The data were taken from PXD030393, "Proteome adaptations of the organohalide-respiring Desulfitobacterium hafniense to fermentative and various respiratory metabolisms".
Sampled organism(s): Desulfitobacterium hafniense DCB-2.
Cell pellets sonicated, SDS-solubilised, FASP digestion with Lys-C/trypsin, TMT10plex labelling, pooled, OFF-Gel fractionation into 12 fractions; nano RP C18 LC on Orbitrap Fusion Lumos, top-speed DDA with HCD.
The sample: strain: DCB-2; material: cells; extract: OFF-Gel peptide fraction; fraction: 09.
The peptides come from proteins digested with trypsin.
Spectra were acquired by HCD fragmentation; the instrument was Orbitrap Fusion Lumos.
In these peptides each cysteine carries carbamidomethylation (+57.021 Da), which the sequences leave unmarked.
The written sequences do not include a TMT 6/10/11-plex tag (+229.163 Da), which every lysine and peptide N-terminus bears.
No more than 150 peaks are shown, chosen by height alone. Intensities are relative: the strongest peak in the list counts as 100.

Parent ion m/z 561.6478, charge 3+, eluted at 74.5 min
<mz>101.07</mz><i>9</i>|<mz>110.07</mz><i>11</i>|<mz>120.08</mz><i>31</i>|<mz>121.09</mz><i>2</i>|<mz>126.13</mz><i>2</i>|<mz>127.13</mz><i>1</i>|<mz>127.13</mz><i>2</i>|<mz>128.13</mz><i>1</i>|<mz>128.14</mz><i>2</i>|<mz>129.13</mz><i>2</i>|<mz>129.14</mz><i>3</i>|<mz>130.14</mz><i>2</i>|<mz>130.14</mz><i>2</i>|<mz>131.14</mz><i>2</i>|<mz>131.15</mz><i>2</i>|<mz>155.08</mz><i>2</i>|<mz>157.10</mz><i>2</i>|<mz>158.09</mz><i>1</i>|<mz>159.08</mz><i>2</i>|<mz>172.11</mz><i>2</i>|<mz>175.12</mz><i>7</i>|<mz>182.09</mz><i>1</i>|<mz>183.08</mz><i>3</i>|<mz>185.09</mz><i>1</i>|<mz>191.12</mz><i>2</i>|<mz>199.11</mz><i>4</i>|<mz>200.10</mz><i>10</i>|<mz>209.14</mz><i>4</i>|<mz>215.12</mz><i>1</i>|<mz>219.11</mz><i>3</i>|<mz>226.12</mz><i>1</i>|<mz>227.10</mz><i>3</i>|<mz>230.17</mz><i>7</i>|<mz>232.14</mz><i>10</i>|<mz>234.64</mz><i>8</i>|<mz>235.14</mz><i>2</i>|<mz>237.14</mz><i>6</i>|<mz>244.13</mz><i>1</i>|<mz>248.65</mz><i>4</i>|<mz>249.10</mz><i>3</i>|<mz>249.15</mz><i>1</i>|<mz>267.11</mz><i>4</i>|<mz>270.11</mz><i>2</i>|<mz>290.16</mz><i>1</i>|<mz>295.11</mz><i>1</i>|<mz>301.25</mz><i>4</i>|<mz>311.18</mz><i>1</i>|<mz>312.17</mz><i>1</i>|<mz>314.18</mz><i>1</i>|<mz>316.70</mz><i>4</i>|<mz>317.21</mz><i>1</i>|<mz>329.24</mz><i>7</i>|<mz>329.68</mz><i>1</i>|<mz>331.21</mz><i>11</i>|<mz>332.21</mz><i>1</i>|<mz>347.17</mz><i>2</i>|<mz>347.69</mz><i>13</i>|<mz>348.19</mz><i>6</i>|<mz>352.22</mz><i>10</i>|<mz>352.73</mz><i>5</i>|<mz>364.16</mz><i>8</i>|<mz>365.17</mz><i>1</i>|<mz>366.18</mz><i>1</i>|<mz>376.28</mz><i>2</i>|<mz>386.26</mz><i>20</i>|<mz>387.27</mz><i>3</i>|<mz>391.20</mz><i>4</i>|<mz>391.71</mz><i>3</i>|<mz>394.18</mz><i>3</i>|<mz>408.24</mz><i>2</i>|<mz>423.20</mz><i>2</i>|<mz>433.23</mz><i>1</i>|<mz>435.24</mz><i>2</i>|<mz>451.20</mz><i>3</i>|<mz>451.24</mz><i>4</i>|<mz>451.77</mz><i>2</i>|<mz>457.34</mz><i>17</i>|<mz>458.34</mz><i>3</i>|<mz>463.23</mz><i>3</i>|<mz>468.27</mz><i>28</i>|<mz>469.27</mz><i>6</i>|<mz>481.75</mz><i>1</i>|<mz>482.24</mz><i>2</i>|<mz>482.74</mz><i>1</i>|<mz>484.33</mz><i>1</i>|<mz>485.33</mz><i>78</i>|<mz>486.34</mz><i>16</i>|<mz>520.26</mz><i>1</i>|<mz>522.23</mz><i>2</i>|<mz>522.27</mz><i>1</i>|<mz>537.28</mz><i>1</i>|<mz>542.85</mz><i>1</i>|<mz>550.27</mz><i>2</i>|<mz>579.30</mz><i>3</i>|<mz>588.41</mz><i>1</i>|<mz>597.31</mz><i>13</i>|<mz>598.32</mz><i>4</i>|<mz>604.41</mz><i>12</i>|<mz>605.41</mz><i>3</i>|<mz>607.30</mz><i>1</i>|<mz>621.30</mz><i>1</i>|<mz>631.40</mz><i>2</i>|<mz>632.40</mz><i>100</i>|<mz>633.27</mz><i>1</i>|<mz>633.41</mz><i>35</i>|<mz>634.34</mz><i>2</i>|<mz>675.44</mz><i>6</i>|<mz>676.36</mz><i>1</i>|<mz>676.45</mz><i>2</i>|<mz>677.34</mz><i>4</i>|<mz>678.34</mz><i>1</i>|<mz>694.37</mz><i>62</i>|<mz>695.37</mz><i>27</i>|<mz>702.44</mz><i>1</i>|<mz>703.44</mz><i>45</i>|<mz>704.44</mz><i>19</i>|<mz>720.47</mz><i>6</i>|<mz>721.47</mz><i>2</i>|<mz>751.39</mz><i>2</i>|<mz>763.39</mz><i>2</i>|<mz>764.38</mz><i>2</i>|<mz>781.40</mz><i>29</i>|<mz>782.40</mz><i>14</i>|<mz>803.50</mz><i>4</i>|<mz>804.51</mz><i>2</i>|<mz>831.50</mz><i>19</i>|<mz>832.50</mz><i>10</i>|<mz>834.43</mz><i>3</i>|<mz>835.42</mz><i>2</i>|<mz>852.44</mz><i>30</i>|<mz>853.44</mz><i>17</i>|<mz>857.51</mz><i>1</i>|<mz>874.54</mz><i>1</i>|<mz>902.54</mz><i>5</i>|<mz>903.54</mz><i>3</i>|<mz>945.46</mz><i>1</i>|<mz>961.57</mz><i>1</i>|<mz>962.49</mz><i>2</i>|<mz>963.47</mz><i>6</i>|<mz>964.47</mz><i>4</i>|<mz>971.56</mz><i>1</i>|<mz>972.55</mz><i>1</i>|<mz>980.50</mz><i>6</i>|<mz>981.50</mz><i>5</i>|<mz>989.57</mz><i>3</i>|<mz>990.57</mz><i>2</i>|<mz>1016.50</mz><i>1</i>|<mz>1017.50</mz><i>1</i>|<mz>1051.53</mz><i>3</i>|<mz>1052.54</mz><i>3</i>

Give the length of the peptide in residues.
Length: 14 residues.

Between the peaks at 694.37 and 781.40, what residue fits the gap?
The residue mass of serine (S) is 87.03, which matches the gap of 87.03.

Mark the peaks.
y1+ +R (175.12), y2+ +G (232.14), y3+ +V (331.21), y4+ +H (468.27), y4++ (234.64), y5+ +E (597.31), y6+ +P (694.37), y6++ (347.69), y7+ +S (781.40), y7++ (391.20), y8+ +A (852.44), y9+ +Q (980.50), y10+ +A (1051.53), b1+ +V (329.24), b2+ +G (386.26), b3+ +V (485.33), b4+ +F (632.40), b5+ +A (703.44), b6+ +Q (831.50), b7+ +A (902.54), b8+ +S (989.57), y1-NH3+ (158.09), y2-NH3+ (215.12), y3-NH3+ (314.18), y4-NH3+ (451.24), y5-H2O+ (579.30), y5-H2O++ (290.16), y6-H2O+ (676.36), y6-NH3+ (677.34), y7-H2O+ (763.39), y7-NH3+ (764.38), y8-H2O+ (834.43), y9-H2O+ (962.49), y9-NH3+ (963.47), y9-H2O++ (481.75), y9-NH3++ (482.24), b8-H2O+ (971.56), b8-NH3+ (972.55), a1+ (301.25), a3+ (457.34), a4+ (604.41), a5+ (675.44), a6+ (803.50), a7+ (874.54), a8+ (961.57), int GV (157.10), int AS (159.08), int AQ-CO (172.11), int SP (185.09), int FA-CO (191.12), int PE-CO (199.11), int AQ (200.10), int HV-CO (209.14), int FA (219.11), int PE (227.10), int HV (237.14), int EH-H2O (249.10), int EH (267.11), int FAQ (347.17), int PEH (364.16), int EHV (366.18), int EHVG (423.20), int SPEH (451.20), int PEHV (463.23), int PEHVG (520.26), immonium Q (101.07), immonium H (110.07), immonium F (120.08), intact tag (230.17), reporter (126.13), reporter (127.13), reporter (127.13), reporter (128.13), reporter (128.14), reporter (129.13), reporter (129.14), reporter (130.14), reporter (130.14), reporter (131.14), reporter (131.15), immonium F isotope (121.09), y4++ isotope (235.14), y3+ isotope (332.21), y6++ isotope (348.19), int PEH isotope (365.17), b2+ isotope (387.27), y7++ isotope (391.71), a3+ isotope (458.34), y4+ isotope (469.27), y9-NH3++ isotope (482.74), b3+ isotope (486.34), y5+ isotope (598.32), a4+ isotope (605.41), b4+ isotope (633.41), a5+ isotope (676.45), y6-NH3+ isotope (678.34), y6+ isotope (695.37), b5+ isotope (704.44), y7+ isotope (782.40), a6+ isotope (804.51), b6+ isotope (832.50), y8-H2O+ isotope (835.42), y8+ isotope (853.44), b7+ isotope (903.54), y9-NH3+ isotope (964.47), y9+ isotope (981.50), b8+ isotope (990.57), y10+ isotope (1052.54)

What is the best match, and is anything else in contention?
VGVFAQASPEHVGR
Confidence: 99%

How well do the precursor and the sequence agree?
The expected m/z is 561.6440, making the error +6.7 ppm.

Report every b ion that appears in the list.
b1, b2, b3, b4, b5, b6, b7 and b8.

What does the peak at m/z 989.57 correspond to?
m/z 989.57: b8+, the first 8 residues (VGVFAQAS), charge 1+.